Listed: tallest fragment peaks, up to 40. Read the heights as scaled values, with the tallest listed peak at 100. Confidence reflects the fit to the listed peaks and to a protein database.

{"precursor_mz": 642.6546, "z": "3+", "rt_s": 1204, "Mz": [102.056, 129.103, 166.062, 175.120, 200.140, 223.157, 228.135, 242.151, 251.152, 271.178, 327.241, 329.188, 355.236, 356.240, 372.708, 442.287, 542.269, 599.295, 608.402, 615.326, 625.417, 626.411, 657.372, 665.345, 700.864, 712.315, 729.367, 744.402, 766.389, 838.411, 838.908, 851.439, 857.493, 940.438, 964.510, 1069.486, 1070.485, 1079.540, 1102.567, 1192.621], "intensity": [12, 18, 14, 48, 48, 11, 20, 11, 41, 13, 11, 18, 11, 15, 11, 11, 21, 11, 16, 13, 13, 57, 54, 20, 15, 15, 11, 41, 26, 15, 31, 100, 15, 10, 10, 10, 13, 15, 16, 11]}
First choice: LHSMGADIDELSPEQRK
Posterior probability: 0.99
Error: +5.5 ppm
Intensity explained: 38%
Marked peaks: 657.37 = y5; 251.15 = b2; 744.40 = y6; 665.35 = y11²⁺; 329.19 = y5²⁺; 129.10 = y1-H2O; 838.41 = y15²⁺; 857.49 = y7; 700.86 = y12²⁺; 712.32 = b7; 1070.49 = b10+i; 102.06 = immonium E; 372.71 = y6²⁺; 729.37 = y13²⁺; 223.16 = a2; 1069.49 = b10; 940.44 = b9

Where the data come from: Organisms in this study: Nitratidesulfovibrio vulgaris str. Hildenborough and Methanococcus maripaludis S2. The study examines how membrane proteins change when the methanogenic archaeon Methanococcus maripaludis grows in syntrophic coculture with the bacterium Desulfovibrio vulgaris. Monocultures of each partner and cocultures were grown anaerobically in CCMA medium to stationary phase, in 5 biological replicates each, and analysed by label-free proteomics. Recorded for this sample: material: whole cells; medium: CCMA medium, anaerobic, 37 °C; time: stationary phase. Proteins were digested with trypsin. How were the spectra acquired? On Orbitrap Exploris 480, using HCD.